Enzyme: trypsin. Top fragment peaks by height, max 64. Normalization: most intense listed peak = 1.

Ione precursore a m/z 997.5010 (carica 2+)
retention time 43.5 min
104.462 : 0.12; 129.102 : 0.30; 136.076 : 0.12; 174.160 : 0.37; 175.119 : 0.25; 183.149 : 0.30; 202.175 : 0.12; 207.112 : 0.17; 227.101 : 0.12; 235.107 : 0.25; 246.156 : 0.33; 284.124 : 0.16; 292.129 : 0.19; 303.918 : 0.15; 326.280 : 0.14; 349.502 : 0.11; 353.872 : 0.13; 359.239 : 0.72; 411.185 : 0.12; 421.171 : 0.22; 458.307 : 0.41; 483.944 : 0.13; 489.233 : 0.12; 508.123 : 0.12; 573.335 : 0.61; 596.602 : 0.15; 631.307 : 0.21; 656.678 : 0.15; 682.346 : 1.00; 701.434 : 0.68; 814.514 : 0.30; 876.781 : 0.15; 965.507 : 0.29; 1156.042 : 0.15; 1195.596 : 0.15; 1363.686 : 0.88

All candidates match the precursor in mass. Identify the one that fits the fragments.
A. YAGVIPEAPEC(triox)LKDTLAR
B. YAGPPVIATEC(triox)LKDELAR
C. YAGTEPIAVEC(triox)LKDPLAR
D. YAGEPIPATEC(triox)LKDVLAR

YAGEPIPATEC(triox)LKDVLAR, listed as D.

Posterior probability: 0.90
Fragment matches: 136.076 -> Y immonium, 175.119 -> y1, 207.112 -> a2, 227.101 -> internal-EP, 235.107 -> b2, 246.156 -> y2, 284.124 -> internal-GEP, 292.129 -> b3, 359.239 -> y3, 421.171 -> b4, 458.307 -> y4, 573.335 -> y5, 631.307 -> b6, 682.346 -> y12^2, 701.434 -> y6, 814.514 -> y7, 965.507 -> y8, 1195.596 -> y10, 1363.686 -> y12